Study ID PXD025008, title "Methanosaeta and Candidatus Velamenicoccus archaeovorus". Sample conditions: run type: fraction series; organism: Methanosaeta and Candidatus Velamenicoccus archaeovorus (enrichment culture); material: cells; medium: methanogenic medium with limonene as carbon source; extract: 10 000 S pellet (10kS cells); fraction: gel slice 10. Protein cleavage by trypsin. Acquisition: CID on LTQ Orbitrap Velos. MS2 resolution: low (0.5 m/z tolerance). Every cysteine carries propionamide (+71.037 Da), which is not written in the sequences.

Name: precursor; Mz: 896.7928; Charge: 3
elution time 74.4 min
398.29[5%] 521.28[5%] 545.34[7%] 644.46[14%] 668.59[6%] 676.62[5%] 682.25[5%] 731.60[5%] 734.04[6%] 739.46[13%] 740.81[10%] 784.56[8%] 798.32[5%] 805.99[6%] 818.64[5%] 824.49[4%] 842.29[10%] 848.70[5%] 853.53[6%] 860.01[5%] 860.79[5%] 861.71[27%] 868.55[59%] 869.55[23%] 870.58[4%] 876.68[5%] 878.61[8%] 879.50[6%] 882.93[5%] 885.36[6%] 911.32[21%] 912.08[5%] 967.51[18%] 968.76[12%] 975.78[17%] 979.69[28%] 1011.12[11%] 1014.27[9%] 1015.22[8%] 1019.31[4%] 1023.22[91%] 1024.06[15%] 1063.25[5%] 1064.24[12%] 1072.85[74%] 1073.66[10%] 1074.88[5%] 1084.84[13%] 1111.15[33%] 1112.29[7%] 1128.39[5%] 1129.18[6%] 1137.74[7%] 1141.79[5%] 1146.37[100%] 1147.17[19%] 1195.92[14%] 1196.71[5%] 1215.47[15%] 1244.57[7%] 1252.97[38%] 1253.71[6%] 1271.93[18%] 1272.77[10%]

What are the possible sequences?
1. AINVFVSFDQTDQKQVEAFNFLK, probability 99%

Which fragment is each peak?
y4	521.28
y6	739.46
y7	868.55
y8	967.51
y13^2	784.56
y14^2	848.70
y16^2	979.69
y17^2	1023.22
y18^2	1072.85
y19^2	1146.37
y20^2	1195.92
y21^2	1252.97
b4	398.29
b5	545.34
b6	644.46
b7	731.60
b8	878.61
b15^2	861.71
b16^2	911.32
b17^2	975.78
b18^2	1011.12
b19^2	1084.84
b20^2	1141.79
b21^2	1215.47
b22^2	1271.93
y17-H2O^2	1014.27
y7 iso1	869.55

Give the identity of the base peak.
Ion: y19^2. m/z: 1146.37. Corresponds to the last 19 residues (FVSFDQTDQKQVEAFNFLK), charge 2+.

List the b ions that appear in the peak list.
b4, b5, b6, b7, b8, b15, b16, b17, b18, b19, b20, b21 and b22.

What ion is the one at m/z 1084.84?
m/z 1084.84 corresponds to b19^2, i.e. the first 19 residues (AINVFVSFDQTDQKQVEAF), charge 2+.